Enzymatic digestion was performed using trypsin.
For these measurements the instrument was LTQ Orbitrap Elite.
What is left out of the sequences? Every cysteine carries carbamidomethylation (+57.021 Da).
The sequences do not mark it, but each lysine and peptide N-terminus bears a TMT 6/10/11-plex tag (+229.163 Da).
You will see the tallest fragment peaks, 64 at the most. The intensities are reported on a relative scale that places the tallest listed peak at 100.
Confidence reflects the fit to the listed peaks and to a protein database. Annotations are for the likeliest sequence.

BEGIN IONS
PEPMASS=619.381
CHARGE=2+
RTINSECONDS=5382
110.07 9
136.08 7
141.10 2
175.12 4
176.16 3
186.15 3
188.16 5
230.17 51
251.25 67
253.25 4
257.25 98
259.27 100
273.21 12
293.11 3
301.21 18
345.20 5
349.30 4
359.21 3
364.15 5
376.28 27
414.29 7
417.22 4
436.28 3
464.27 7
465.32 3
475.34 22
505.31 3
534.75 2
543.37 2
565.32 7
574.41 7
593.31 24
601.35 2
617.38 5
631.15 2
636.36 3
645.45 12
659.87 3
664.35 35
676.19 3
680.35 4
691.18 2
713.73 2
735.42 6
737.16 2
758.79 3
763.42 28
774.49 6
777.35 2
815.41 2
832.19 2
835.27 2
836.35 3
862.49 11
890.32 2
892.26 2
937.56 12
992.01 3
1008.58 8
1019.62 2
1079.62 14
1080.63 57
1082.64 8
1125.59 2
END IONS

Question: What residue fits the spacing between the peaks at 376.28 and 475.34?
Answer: The residue mass of valine (V) is 99.07, which matches the gap of 99.06.

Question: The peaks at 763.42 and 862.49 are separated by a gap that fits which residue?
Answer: The observed gap, 99.07, agrees with the residue mass of valine (V), 99.07.

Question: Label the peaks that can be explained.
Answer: 230.17 -> tag ion; 664.35 -> b4; 763.42 -> b5; 376.28 -> y1; 593.31 -> b3; 475.34 -> y2; 301.21 -> b1; 273.21 -> a1; 645.45 -> y4; 937.56 -> y6; 862.49 -> b6; 565.32 -> a3; 464.27 -> b2; 136.08 -> imm(Y); 574.41 -> y3; 774.49 -> y5; 735.42 -> a5; 364.15 -> YEA internal; 636.36 -> a4; 436.28 -> a2

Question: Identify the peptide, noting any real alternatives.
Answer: AYEAVVK
Certainty: confident
Alternatives: n/a